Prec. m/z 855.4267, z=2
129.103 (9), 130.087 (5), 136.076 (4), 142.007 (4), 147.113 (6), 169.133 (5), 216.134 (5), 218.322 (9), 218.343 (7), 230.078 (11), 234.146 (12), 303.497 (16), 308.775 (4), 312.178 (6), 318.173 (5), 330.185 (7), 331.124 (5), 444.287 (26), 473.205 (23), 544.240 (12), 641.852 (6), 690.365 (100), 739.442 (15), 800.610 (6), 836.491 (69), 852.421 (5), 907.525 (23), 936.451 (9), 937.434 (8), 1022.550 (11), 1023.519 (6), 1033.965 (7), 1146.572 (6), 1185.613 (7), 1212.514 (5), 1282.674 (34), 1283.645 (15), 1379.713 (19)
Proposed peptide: DNTPPYDAPPPTPISK
Estimated probability: 99%
Molecular formula: C77H116N18O26
Monoisotopic mass: 1708.8308 Da
Mass error: +4.7 ppm
Share of listed intensity explained: 75%
Bonds covered: 11 of 15
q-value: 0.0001
Annotated peaks: 129.103 is y1-H2O, 130.087 is y1-NH3, 136.076 is immonium Y, 147.113 is y1, 216.134 is y2-H2O, 230.078 is b2, 234.146 is y2, 331.124 is b3, 444.287 is y4, 473.205 is int. PPYD, 544.240 is int. PPYDA, 690.365 is y13 2+, 739.442 is y7, 836.491 is y8, 907.525 is y9, 1022.550 is y10, 1185.613 is y11, 1282.674 is y12, 1379.713 is y13

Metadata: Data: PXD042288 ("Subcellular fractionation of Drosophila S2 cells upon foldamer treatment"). Species of origin: Drosophila melanogaster. Sample conditions: material: cultured cells; medium: Schneider's Drosophila medium; time: 48 h. The peptides come from proteins digested with trypsin. Data were collected with HCD fragmentation on Q Exactive HF.